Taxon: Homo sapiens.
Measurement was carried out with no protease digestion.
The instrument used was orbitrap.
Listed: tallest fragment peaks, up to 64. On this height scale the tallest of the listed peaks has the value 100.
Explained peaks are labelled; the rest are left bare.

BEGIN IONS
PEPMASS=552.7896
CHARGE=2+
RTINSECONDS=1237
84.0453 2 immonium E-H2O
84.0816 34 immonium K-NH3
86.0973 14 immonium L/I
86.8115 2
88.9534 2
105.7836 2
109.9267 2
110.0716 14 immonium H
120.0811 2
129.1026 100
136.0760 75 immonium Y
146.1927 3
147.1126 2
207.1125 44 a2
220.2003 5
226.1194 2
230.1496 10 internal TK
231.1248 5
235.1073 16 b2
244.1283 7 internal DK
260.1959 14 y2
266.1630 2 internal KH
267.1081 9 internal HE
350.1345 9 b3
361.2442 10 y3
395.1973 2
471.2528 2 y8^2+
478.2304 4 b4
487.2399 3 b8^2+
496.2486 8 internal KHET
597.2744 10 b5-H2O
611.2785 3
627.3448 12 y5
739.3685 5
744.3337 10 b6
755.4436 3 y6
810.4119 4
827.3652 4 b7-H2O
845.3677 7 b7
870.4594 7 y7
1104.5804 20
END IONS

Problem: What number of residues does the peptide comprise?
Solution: Residue count: 9.

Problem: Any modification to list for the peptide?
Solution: None.

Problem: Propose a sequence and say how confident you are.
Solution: YADKHETKL (confidence 99%)

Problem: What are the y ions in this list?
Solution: y2, y3, y5, y6, y7 and y8.

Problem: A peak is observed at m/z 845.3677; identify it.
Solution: m/z 845.3677 is identified as b7, representing the first 7 residues (YADKHET), charge 1+.

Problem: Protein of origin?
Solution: Pleckstrin homology-like domain family B member 2 (PHLDB2, Q86SQ0), residues 1177 to 1185.

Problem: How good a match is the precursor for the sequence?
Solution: Using the theoretical m/z of 552.7878, one obtains an error of +3.2 ppm.